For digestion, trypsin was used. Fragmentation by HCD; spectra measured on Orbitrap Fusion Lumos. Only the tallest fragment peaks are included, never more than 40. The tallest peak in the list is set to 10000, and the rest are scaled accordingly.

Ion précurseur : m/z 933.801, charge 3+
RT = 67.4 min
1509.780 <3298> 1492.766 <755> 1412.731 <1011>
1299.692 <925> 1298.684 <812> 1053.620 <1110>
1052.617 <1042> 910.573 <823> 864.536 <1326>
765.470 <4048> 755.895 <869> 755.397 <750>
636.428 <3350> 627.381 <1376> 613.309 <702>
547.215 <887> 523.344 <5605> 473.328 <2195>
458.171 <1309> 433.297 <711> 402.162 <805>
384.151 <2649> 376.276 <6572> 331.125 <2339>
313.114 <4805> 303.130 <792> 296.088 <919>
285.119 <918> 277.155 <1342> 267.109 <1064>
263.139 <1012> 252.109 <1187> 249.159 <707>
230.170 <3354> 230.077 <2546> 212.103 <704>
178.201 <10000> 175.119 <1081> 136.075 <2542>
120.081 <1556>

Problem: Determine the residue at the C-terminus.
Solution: Lysine (K)

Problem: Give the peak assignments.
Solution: immonium F at 120.081 | immonium Y at 136.075 | int PN at 212.103 | b2 at 230.077 | tag ion at 230.170 | int YL-CO at 249.159 | int NH at 252.109 | int YV at 263.139 | int YL at 277.155 | a3 at 303.130 | b3-H2O at 313.114 | b3 at 331.125 | y1 at 376.276 | b4-H2O at 384.151 | b4 at 402.162 | int PNMD at 458.171 | y2 at 523.344 | b5-H2O at 547.215 | y3 at 636.428 | y11(2+) at 755.397 | y11(2+)+i at 755.895 | y4 at 765.470 | y5 at 864.536 | y7 at 1052.617 | y7+i at 1053.620 | y9 at 1298.684 | y9+i at 1299.692 | y10 at 1412.731 | y11-NH3 at 1492.766 | y11 at 1509.780

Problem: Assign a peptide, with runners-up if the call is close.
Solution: DNTAYLYVVNHPNMDSTVEIFK[TMT6plex]
Match probability: 99%
Next best: none in contention

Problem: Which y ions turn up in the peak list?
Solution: y1, y2, y3, y4, y5, y7, y9, y10 and y11.

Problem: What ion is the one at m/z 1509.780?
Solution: The peak at m/z 1509.780 is the ion y11, which here means the last 11 residues (PNMDSTVEIFK), charge 1+.